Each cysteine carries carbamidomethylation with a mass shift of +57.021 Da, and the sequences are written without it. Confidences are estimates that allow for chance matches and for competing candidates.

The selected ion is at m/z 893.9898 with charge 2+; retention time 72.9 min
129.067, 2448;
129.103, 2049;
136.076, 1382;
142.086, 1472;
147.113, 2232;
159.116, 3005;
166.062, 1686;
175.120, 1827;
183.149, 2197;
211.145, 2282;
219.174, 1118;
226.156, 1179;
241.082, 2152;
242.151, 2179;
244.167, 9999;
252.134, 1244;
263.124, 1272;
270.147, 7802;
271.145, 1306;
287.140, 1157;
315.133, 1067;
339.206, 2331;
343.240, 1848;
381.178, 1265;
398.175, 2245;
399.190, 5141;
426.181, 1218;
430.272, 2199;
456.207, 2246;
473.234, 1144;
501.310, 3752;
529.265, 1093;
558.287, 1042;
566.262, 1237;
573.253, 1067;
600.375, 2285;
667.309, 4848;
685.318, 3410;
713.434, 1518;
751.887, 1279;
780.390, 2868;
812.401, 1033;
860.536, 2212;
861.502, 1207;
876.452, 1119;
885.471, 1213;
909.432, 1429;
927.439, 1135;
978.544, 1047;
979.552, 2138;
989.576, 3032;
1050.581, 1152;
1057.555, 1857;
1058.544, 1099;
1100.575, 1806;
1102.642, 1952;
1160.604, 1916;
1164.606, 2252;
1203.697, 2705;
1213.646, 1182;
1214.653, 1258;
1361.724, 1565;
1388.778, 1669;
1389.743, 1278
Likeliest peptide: [Formyl]-LQEGQTLEFLVASVPK
Conf.: fairly high, 85%
Formula: C81H131N19O26; Theoretical neutral mass: 1785.9513 Da; Intensity explained: 57%; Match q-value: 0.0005; Measured neutral mass: 1785.965 Da; Order not shown by the fragments: F9-L10
Marked peaks: 147.113 (y1), 244.167 (y2), 343.240 (y3), 430.272 (y4), 501.310 (y5), 600.375 (y6), 860.536 (y8), 989.576 (y9), 1102.642 (y10), 1203.697 (y11), 1388.778 (y13), 142.086 (b1), 270.147 (b2), 399.190 (b3), 456.207 (b4), 685.318 (b6), 927.439 (b8), 129.103 (y1-H2O), 226.156 (y2-H2O), 252.134 (b2-H2O), 381.178 (b3-H2O), 566.262 (b5-H2O), 667.309 (b6-H2O), 780.390 (b7-H2O), 909.432 (b8-H2O), 242.151 (a2), 885.471 (precursor-NH3++), 315.133 (QEG internal)

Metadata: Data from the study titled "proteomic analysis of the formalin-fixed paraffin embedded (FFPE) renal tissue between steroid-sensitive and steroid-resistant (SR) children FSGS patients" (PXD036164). Sample from Homo sapiens. Conditions of this sample: material: kidney biopsy, formalin-fixed paraffin-embedded; clinical group: focal segmental glomerulosclerosis (children). Peptides were produced with trypsin as the protease. MS instrument: Q Exactive HF | fragmentation: HCD.